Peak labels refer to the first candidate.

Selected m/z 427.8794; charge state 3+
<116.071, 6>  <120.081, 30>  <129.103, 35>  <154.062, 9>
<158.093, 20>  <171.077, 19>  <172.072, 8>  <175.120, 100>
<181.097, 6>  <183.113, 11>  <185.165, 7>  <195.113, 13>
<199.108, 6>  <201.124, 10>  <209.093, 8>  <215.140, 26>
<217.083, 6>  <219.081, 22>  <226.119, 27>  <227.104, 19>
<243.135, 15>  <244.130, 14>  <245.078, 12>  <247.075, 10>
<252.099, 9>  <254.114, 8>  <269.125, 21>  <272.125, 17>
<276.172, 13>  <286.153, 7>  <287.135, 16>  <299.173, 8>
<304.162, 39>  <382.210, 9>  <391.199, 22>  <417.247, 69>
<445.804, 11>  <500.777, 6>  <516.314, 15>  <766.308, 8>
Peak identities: 175.120 -> y1+ | 417.247 -> y3+ | 304.162 -> y2+ | 120.081 -> Imm-F | 215.140 -> int. LE-CO | 219.081 -> int. DM-CO | 391.199 -> b3+ | 158.093 -> y1-NH3+ | 287.135 -> y2-NH3+ | 243.135 -> int. LE | 516.314 -> y4+ | 244.130 -> int. KD | 276.172 -> b2+ | 245.078 -> int. DE | 247.075 -> int. DM | 766.308 -> b6+ | 286.153 -> y2-H2O+ | 217.083 -> int. DE-CO
Proposed peptide: FKDMDEVLER (0.98)
Modifications: none
Precursor mass error: +7.2 ppm
Bond coverage: 6 of 9
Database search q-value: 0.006
From protein: aldehyde dehydrogenase (NAD(+)) (MGAL_10B092380B, A0A8B6DV58)
Protein's organism: Mytilus galloprovincialis
Neutral mass: 1280.616 Da
Order not fixed by the main ion series: F1-K2, M4-E6

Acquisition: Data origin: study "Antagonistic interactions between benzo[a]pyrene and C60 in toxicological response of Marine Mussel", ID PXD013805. The origin of the sample is Mytilus galloprovincialis. Marine mussels were exposed for 3 days to benzo[a]pyrene, fullerene (nC60) or mixtures of benzo[a]pyrene with 1 mg/L nC60, against a DMSO vehicle control, to study the interaction of the two contaminants. Label-free shotgun proteomics of digestive gland tissue (3 pooled mussels per replicate) was used alongside DNA damage biomarkers and chemical uptake measurements. Recorded for this sample: material: digestive gland. Protein cleavage by trypsin. Instrument | LTQ Orbitrap Velos.